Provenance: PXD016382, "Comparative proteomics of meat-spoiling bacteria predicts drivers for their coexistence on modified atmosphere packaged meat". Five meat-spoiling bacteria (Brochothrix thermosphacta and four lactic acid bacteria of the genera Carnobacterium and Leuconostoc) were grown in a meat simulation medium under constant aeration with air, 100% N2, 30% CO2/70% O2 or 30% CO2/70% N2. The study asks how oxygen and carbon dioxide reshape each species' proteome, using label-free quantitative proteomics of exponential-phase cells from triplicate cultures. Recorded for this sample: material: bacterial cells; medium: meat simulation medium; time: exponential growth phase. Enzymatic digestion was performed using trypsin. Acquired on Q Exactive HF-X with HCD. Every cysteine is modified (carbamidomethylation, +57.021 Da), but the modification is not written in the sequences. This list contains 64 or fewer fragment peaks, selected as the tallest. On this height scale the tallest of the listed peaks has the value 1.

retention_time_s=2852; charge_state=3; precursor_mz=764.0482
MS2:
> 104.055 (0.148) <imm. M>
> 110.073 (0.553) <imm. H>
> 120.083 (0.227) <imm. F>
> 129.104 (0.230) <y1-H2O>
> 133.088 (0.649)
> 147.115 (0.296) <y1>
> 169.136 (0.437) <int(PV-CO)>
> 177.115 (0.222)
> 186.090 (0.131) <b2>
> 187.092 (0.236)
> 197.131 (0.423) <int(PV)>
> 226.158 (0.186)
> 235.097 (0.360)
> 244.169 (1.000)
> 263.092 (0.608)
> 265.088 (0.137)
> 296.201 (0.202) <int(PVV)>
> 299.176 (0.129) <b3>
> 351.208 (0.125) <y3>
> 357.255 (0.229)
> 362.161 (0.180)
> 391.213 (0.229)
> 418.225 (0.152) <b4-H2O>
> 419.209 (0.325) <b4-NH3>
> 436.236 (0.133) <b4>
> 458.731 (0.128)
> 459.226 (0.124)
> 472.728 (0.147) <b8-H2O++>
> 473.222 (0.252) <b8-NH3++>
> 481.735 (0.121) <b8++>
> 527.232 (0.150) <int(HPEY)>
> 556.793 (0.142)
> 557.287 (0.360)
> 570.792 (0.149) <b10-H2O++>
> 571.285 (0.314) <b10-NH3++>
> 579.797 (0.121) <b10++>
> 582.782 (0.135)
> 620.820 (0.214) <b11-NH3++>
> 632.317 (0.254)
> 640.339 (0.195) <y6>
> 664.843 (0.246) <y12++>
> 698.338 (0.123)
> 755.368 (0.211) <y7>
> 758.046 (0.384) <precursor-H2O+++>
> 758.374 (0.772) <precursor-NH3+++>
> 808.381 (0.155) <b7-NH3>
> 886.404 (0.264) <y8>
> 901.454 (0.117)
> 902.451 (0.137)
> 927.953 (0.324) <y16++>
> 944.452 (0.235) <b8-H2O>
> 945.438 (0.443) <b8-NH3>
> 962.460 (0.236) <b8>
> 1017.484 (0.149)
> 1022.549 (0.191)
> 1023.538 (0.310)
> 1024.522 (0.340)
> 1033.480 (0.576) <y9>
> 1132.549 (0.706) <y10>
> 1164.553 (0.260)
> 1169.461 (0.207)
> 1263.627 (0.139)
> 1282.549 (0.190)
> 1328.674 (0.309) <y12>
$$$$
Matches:
#1 QGIHPEYHPVVFMDSTTGFK (99%)
Elemental formula: C105H152N26O30S
Calculated mass: 2289.0888 Da
Error: +14.8 ppm
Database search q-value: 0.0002
Source protein: Large ribosomal subunit protein bL31B (rpmE2, A0A2R7ZVL2)
Taxon: Carnobacterium divergens
Residues whose order the peaks leave open: Q1-G2, P5-H8, P9-V10, S15-T17, G18-F19